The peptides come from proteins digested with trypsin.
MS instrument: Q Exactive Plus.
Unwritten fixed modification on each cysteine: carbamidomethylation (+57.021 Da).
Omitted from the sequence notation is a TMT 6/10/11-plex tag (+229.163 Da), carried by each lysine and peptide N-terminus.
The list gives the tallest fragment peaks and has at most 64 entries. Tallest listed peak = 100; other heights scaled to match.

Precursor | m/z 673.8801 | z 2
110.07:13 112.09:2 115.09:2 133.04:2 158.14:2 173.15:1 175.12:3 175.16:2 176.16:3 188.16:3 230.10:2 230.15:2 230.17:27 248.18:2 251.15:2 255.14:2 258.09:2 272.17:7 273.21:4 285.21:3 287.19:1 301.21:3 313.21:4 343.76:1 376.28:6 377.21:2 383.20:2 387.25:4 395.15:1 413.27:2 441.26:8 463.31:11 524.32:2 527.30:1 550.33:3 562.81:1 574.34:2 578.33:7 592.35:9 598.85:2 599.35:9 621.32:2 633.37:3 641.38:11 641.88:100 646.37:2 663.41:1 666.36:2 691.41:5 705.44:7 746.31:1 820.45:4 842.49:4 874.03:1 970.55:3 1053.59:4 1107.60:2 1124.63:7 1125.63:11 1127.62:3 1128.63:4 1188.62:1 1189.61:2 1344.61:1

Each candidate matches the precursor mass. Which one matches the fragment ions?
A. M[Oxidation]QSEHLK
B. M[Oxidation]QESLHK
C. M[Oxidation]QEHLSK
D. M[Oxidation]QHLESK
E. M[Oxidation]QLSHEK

Answer: D

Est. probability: 99%
Fragment matches: 110.07 H immonium | 230.17 cleaved tag | 376.28 y1 | 377.21 b1 | 441.26 b2-CH4SO | 463.31 y2 | 574.34 y3-H2O | 578.33 b3-CH4SO | 592.35 y3 | 641.88 precursor-CH4SO^2 | 691.41 b4-CH4SO | 705.44 y4 | 820.45 b5-CH4SO | 842.49 y5 | 970.55 y6